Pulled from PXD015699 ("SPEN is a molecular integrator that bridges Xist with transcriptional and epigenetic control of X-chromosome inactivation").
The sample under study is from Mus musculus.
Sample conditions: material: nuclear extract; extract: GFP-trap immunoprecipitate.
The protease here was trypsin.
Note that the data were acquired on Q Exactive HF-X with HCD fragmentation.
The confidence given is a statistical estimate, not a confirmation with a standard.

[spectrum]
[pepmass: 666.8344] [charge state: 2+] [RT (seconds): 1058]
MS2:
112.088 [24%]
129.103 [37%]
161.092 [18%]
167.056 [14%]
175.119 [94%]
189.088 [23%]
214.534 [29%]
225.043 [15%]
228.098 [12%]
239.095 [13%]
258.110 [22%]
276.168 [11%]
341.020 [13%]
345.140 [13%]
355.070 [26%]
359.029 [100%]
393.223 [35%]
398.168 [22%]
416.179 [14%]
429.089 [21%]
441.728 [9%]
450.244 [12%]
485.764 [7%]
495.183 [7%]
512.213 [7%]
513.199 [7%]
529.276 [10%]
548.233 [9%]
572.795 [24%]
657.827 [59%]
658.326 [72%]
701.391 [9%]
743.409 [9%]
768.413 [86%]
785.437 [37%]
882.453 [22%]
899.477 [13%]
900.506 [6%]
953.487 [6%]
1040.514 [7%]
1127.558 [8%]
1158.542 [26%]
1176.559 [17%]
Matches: {"STSSANPGNSVRR": 0.99}
Mods: none
Calculated monoisotopic mass: 1331.6542 Da
Precursor mass error: +0.0 ppm
Bond coverage: 6 of 12
Neutral mass: 1331.654 Da
What each peak is: y(1) (175.119); y(7)-NH3 (768.413); p-NH3++ (658.326); p-H2O++ (657.827); y(7) (785.437); y(7)++ (393.223); b(12) (1158.542); imm(R-NH3) (112.088); y(11)++ (572.795); b(2) (189.088); b(3)-H2O (258.110); y(8)-NH3 (882.453); a(2) (161.092); b(5)-H2O (416.179); y(8) (899.477); b(4)-H2O (345.140); y(8)++ (450.244); y(10)++ (529.276); b(6) (548.233); y(8)-NH3++ (441.728); y(11)-NH3 (1127.558); y(9)++ (485.764); y(10)-NH3 (1040.514); y(9)-NH3 (953.487)